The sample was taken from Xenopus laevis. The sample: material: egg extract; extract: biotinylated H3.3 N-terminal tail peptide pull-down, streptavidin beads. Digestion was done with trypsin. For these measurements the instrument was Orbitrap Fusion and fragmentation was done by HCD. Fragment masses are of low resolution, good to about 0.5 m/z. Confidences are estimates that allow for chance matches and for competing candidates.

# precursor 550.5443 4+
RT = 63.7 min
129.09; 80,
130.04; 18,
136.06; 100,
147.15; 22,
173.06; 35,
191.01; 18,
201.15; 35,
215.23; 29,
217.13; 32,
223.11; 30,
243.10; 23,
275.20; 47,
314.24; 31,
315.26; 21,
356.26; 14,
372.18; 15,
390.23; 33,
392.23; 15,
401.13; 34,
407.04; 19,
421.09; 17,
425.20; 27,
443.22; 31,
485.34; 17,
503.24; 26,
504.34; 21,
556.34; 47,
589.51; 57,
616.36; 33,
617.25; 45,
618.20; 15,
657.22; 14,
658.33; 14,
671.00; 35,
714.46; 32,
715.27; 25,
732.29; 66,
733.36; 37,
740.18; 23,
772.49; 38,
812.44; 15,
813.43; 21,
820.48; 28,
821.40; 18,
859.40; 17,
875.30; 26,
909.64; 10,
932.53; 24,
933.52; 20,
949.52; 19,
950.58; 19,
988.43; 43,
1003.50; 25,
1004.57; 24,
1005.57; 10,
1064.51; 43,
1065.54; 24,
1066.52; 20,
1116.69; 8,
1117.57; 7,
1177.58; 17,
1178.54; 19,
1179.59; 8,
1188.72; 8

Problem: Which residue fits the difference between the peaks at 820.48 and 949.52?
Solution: The separation is 129.04, consistent with glutamate (E) at residue mass 129.04.

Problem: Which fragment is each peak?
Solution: 136.06 = imm. Y, 129.09 = y1-H2O, 589.51 = y10(2+), 275.20 = y2, 556.34 = b6, 1064.51 = y9, 671.00 = y11(2+), 616.36 = y5, 390.23 = y3, 714.46 = y12(2+), 443.22 = b5, 820.48 = y7, 425.20 = b5-H2O, 503.24 = y4, 932.53 = y8-NH3, 1065.54 = y9+i, 147.15 = y1, 813.43 = y14-H2O(2+), 949.52 = y8, 821.40 = y7+i, 1177.58 = y10, 485.34 = y4-H2O, 859.40 = b9, 372.18 = y3-H2O, 356.26 = b4

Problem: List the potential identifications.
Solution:
- KLGGSLTDSYLDEGFLLDKK 99%

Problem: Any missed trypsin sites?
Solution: Yes, 2: after K1 and K19.

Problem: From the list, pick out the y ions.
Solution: y1, y2, y3, y4, y5, y7, y8, y9, y10, y11 and y12.